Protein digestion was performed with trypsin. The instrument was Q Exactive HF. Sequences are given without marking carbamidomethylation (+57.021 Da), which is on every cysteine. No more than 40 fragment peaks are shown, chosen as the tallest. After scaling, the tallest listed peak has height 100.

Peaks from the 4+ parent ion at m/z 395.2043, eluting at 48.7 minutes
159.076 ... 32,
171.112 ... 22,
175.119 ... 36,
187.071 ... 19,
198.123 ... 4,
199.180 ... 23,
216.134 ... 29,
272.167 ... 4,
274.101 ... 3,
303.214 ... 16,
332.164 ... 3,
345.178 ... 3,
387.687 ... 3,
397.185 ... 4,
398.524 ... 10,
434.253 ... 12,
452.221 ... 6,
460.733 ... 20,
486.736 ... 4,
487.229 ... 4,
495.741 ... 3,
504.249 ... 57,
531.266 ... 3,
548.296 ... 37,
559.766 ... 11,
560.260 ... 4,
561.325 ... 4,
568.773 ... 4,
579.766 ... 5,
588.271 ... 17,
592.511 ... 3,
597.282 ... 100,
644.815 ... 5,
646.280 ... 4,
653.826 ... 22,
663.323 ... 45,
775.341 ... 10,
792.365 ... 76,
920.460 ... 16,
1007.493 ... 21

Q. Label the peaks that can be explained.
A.
175.12  y1 +R
303.21  y2 +K
434.25  y3 +M
548.30  y4 +N
663.32  y5 +D
332.16  y5^2+
792.37  y6 +E
920.46  y7 +K
460.73  y7^2+
1007.49  y8 +S
504.25  y8^2+
568.77  y9^2+ +E
597.28  y10^2+ +G
398.52  y10^3+
653.83  y11^2+ +I
159.08  b2 +TG
531.27  y4-NH3
775.34  y6-NH3
452.22  y7-NH3^2+
495.74  y8-NH3^2+
559.77  y9-H2O^2+
560.26  y9-NH3^2+
588.27  y10-H2O^2+
644.82  y11-H2O^2+
171.11  int(GL)
187.07  int(GE)
198.12  int(SK-H2O)
216.13  int(SK)
274.10  int(GES)
345.18  int(ESK)

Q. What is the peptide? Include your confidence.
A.
#1 TGLIGESKEDNMKR - almost certain

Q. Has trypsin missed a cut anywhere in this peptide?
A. The chain stayed uncut after K8 and K13, which makes 2.

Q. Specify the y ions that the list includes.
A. y1, y2, y3, y4, y5, y6, y7, y8, y9, y10 and y11.